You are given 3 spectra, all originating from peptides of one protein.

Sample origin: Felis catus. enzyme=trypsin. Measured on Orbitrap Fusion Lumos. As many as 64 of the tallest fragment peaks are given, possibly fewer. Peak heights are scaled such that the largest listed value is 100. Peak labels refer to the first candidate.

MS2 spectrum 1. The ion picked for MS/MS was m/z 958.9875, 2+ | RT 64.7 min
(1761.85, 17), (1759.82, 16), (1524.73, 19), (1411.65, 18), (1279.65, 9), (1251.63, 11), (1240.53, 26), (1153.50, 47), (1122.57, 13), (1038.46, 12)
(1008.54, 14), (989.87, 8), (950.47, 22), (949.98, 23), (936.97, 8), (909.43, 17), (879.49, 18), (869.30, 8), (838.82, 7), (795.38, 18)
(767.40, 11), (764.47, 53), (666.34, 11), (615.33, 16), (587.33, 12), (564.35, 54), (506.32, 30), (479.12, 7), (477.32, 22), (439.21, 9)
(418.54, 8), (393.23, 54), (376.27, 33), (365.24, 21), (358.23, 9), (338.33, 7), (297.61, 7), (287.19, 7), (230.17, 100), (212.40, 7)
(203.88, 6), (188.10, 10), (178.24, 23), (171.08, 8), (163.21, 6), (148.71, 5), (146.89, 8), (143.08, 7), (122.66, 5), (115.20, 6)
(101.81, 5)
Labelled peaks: 376.27: y1 +K[TMT6plex]; 477.32: y2 +T; 564.35: y3 +S; 764.47: y5 +SI; 879.49: y6 +D; 1008.54: y7 +Q[Deamidated]; 1122.57: y8 +N; 1251.63: y9 +E; 1411.65: y10 +C[Carbamidomethyl]; 1524.73: y11 +I; 393.23: b1 +[TMT6plex]-Y; 506.32: b2 +I; 666.34: b3 +C[Carbamidomethyl]; 795.38: b4 +E; 909.43: b5 +N; 1038.46: b6 +Q[Deamidated]; 1153.50: b7 +D; 1240.53: b8 +S; 365.24: a1; 767.40: a4; 949.98: prec-18^2+; 950.47: prec-17^2+; 230.17: whole tag
Possible sequences:
- [TMT6plex]-YIC[Carbamidomethyl]ENQ[Deamidated]DSISTK[TMT6plex] | 98%

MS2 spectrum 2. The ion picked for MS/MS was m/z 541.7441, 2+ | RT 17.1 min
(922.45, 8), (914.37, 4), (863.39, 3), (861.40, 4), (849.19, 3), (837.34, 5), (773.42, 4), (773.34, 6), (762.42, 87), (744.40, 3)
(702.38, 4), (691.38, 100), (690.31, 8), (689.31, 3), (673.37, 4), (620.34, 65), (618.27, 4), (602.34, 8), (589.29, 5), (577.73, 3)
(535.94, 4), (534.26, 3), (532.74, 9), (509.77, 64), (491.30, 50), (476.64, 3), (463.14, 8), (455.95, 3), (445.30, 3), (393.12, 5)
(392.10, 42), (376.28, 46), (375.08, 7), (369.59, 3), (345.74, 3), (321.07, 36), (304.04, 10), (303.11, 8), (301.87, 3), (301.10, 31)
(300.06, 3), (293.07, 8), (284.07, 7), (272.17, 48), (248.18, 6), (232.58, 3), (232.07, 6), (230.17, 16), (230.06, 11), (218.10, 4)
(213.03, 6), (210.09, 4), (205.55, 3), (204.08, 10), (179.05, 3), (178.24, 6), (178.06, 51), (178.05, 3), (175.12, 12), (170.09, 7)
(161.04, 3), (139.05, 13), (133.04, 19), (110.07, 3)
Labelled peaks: 376.28: y1 +K[TMT6plex]; 491.30: y2 +D; 620.34: y3 +E; 691.38: y4 +A; 762.42: y5 +A; 922.45: y6 +C[Carbamidomethyl]; 321.07: b2 +C[Carbamidomethyl]C[Carbamidomethyl]; 392.10: b3 +A; 463.14: b4 +A; 602.34: y3-18; 673.37: y4-18; 744.40: y5-18; 133.04: a1; 293.07: a2; 532.74: prec-18^2+; 204.08: int(C[Carbamidomethyl]A-28); 232.07: int(C[Carbamidomethyl]A); 303.11: int(C[Carbamidomethyl]AA); 230.17: whole tag
Possible sequences:
- C[Carbamidomethyl]C[Carbamidomethyl]AAEDK[TMT6plex] | 99%

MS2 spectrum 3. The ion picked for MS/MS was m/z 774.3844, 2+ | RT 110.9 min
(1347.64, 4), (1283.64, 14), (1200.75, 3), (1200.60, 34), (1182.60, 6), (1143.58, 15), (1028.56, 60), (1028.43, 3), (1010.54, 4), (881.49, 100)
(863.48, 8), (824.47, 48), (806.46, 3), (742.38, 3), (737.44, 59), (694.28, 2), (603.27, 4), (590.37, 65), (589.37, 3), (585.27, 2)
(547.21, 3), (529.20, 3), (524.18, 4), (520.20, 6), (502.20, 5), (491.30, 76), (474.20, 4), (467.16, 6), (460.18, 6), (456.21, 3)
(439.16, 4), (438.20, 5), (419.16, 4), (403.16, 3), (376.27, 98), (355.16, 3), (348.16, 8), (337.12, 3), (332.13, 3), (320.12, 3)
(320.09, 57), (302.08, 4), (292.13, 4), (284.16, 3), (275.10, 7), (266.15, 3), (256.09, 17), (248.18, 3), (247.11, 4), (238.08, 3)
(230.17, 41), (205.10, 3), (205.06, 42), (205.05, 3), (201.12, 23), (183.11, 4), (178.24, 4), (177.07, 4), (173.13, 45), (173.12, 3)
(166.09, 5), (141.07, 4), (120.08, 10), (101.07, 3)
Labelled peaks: 376.27: y1 +K[TMT6plex]; 491.30: y2 +D; 590.37: y3 +V; 737.44: y4 +F; 824.47: y5 +S; 881.49: y6 +G; 1028.56: y7 +F; 1143.58: y8 +D; 1200.60: y9 +G; 1347.64: y10 +M[Oxidation]; 201.12: b2 +TV; 348.16: b3 +M[Oxidation]; 520.20: b5 +GD; 806.46: y5-18; 863.48: y6-18; 1010.54: y7-18; 1182.60: y9-18; 1283.64: y10-64; 183.11: b2-18; 284.16: b3-64; 456.21: b5-64; 502.20: b5-18; 603.27: b6-64; 173.13: a2; 742.38: prec-64^2+; 177.07: int(M[Oxidation]G-28); 205.06: int(M[Oxidation]G); 205.10: int(FG); 247.11: int(VM[Oxidation]); 292.13: int(FGS); 320.09: int(M[Oxidation]GD); 320.12: int(GDF); 419.16: int(VM[Oxidation]GD); 467.16: int(M[Oxidation]GDF); 120.08: imm(F); 230.17: whole tag
Possible sequences:
- TVM[Oxidation]GDFGSFVDK[TMT6plex] | 99%

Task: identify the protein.
Albumin (ALB, P49064).

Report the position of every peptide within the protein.
YICENQDSISTK (287-298), TVMGDFGSFVDK (570-581), CCAAEDK (582-588).

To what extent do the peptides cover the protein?
That is 31 of 608 residues, so 5%.